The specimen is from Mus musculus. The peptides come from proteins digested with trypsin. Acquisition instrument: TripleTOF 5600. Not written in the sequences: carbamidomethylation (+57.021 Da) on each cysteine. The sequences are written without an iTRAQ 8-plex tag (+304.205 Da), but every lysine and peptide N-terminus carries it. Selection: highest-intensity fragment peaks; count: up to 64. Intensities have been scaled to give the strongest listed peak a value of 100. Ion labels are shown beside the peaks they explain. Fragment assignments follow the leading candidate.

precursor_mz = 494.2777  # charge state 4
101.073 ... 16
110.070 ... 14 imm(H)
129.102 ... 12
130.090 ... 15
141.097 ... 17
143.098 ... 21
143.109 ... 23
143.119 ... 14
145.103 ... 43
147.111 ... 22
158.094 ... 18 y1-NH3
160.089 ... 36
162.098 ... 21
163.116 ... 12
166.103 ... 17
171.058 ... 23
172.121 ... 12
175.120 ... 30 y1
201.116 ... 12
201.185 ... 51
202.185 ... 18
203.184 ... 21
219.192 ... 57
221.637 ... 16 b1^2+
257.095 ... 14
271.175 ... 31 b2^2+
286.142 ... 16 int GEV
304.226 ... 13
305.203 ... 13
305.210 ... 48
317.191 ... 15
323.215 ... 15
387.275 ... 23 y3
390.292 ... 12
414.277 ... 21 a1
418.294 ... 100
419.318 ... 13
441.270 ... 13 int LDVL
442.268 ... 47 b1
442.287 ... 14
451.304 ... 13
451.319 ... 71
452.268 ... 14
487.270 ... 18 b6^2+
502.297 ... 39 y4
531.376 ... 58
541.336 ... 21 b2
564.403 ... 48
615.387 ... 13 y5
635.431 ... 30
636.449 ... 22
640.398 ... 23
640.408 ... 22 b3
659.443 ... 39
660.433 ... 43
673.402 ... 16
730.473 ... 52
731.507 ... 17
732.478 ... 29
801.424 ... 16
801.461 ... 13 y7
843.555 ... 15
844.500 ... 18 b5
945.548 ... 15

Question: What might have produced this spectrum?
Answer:
1) HVVFGEVTEGLDVLR, probability 99%

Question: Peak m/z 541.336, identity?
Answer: The annotation at m/z 541.336 is b2, which stands for the first 2 residues (HV), charge 1+.

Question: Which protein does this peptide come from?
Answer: Peptidyl-prolyl cis-trans isomerase E (Ppie, Q9QZH3), residues 262 to 276.